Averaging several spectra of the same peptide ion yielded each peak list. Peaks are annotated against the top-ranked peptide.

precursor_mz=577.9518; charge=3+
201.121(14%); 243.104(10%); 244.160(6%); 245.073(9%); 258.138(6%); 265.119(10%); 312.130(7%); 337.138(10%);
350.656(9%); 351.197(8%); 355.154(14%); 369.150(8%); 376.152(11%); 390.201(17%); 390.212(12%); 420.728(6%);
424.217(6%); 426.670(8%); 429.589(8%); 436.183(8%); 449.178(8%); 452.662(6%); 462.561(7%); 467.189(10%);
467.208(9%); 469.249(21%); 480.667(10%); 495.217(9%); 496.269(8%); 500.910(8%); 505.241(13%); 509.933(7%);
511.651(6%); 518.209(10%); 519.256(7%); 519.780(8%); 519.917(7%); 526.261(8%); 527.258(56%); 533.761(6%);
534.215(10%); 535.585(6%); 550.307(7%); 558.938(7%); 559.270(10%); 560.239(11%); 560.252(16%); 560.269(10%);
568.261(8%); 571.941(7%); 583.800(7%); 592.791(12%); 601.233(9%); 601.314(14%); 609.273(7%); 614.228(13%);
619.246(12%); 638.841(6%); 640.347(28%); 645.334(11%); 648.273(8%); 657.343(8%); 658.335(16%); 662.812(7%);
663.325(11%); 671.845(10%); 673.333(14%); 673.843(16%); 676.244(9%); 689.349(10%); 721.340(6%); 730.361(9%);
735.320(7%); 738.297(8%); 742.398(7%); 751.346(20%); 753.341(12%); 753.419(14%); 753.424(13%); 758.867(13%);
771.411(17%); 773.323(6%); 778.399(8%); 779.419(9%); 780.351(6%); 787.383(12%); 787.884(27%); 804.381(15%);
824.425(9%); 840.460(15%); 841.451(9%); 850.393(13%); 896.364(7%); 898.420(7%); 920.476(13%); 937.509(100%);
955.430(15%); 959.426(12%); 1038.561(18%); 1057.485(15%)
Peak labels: 390.212 = y3; 527.258 = y4; 640.347 = y5; 753.424 = y6; 840.460 = y7; 420.728 = y7^2; 937.509 = y8; 469.249 = y8^2; 1038.561 = y9; 519.780 = y9^2; 601.314 = y10^2; 673.333 = y12^2; 730.361 = y14^2; 758.867 = y15^2; 787.383 = y16^2; 558.938 = y17^3; 920.476 = y8-NH3; 592.791 = y10-NH3^2; 721.340 = y14-H2O^2; 312.130 = b5-H2O; 369.150 = b6-H2O; 676.244 = b9-H2O; 662.812 = b15-H2O^2; 571.941 = p-H2O^3; 559.270 = y17^3 M+1; 673.843 = y12^2 M+1; 841.451 = y7 M+1
Ranking: {"GTGGGGGSYTPSLLHSQR": "near certain"}
PTMs: none
Formula: C72H114N24O26
Share of listed intensity explained: 38%
Cleavages seen: 13 of 17

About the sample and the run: The sample originates from Zea mays. Tandem mass spectra were obtained by CID.